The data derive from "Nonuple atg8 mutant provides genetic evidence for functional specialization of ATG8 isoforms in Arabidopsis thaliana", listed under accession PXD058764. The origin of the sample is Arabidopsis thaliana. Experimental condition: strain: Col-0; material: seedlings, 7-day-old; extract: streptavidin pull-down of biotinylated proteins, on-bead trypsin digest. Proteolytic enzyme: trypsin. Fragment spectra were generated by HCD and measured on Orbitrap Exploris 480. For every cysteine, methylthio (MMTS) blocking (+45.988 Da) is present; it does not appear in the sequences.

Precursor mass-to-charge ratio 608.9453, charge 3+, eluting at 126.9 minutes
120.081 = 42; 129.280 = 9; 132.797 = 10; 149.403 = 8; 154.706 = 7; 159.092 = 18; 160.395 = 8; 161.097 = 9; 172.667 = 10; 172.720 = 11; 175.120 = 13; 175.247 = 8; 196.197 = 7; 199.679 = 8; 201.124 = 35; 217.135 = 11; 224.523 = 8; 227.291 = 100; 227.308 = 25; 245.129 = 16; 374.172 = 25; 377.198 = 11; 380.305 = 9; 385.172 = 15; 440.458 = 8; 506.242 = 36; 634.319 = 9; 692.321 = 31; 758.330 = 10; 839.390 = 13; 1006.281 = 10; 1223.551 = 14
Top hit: DLPFEPTADFWEAMR - high
Modified residues: none
Theoretical neutral mass: 1823.8189 Da
Matched intensity: 46%
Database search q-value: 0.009
Precursor neutral mass: 1823.814 Da
Residues the ladder does not order: D1-E5, P6-D9, A13-M14
Fragment annotation:
immonium F 120.081
immonium W 159.092
y1 175.120
a2 201.124
int(PFE) 374.172
y3 377.198
int(PTAD) 385.172
y4 506.242
y5 692.321
y6 839.390
y10 1223.551